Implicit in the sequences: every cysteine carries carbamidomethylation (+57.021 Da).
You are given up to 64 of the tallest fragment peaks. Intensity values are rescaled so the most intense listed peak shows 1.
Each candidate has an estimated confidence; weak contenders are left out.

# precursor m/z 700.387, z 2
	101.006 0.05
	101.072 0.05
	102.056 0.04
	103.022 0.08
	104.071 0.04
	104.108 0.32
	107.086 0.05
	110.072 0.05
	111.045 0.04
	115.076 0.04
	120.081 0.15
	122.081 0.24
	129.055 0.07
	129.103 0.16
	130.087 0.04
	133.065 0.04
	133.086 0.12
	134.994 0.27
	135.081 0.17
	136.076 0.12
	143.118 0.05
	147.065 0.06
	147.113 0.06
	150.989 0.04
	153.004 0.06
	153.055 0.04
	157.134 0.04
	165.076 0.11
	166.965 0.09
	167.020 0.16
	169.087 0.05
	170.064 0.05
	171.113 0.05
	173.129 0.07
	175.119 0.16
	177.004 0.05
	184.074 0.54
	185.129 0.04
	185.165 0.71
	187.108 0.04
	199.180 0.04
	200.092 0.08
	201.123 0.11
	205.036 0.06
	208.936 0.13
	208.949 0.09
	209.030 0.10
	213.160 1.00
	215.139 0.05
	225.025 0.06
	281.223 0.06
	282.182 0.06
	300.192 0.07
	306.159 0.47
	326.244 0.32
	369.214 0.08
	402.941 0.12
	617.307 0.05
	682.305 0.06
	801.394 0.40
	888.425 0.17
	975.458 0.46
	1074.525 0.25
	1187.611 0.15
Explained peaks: 213.160 = b2+ | 185.165 = a2+ | 306.159 = y2+ | 975.458 = y9+ | 801.394 = y7+ | 326.244 = b3+ | 1074.525 = y10+ | 888.425 = y8+ | 175.119 = y1+ | 1187.611 = y11+ | 300.192 = int IVS | 282.182 = int IVS-H2O | 617.307 = y5+ | 187.108 = int VS
Assignment: IVIVSSPSPVDMR (almost certain, 99%)
Measured neutral mass: 1398.759 Da; Order not shown by the fragments: I1-V2, P7-S8, P9-D11

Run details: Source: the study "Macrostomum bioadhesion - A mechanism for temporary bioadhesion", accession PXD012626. Species: Macrostomum lignano. Sample conditions: strain: DV1. Protein cleavage by trypsin. Spectra from Q Exactive, fragmentation method HCD.